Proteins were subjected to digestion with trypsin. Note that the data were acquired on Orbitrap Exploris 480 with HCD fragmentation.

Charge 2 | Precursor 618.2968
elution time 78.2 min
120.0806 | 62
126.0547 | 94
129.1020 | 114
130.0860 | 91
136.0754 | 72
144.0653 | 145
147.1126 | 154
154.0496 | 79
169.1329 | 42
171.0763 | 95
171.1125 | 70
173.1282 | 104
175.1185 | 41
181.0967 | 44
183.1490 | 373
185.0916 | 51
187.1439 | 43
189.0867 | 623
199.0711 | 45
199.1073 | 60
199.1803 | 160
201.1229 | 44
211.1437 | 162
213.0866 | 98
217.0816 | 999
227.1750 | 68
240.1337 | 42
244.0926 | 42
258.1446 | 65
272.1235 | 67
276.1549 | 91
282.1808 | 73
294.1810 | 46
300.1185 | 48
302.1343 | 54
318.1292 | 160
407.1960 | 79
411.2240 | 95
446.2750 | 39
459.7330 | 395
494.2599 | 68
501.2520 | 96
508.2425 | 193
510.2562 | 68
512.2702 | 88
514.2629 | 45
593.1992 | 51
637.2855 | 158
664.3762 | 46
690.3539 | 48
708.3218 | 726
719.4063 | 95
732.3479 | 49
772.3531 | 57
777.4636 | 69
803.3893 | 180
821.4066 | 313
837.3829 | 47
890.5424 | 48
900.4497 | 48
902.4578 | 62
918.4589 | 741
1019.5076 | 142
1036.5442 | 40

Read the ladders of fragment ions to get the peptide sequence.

Since the precursor at m/z 618.2968 has charge 2+, its neutral mass is 1234.579 Da.

The y ions, taken from the C-terminus, build up from water plus a proton (19.018):
y1 147.1126: +128.0948 = K
y2 276.1549: +129.0423 = E
y3 407.1960: +131.0411 = M
y4 508.2425: +101.0465 = T
y5 637.2855: +129.0430 = E
y6 708.3218: +71.0363 = A
y7 821.4066: +113.0848 = L/I
y8 918.4589: +97.0523 = P
y9 1019.5076: +101.0487 = T
From the last y ion to the whole peptide (MH+): 216.08 = maybe D + T, or E + S; order not shown

b series, read from the N-terminus, starting from a proton (1.007):
b2 217.0816: +216.0743 = maybe D + T, or E + S; order not shown
b3 318.1292: +101.0476 = T

Result: [gap 216.0743]TPLAETMEK, incomplete where a mass is shown. Read L as L or I.

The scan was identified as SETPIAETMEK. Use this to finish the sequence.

216.0743: SE, 216.075 by calculation
Whole peptide: calculated 1234.575 Da, measured 1234.579.

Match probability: 0.90
Annotated peaks:
129.1020 y1-H2O
130.0860 y1-NH3
147.1126 y1
171.1125 int TP-CO
181.0967 int TP-H2O
183.1490 int PI-CO
189.0867 a2
199.0711 b2-H2O
199.1073 int TP
211.1437 int PI
217.0816 b2
258.1446 y2-H2O
276.1549 y2
282.1808 int PIA
300.1185 b3-H2O
302.1343 int AET
318.1292 b3
407.1960 y3
411.2240 int PIAE
459.7330 y8(2+)
501.2520 y9-H2O(2+)
508.2425 y4
510.2562 y9(2+)
512.2702 int PIAET
637.2855 y5
708.3218 y6
803.3893 y7-H2O
821.4066 y7
900.4497 y8-H2O
918.4589 y8
1019.5076 y9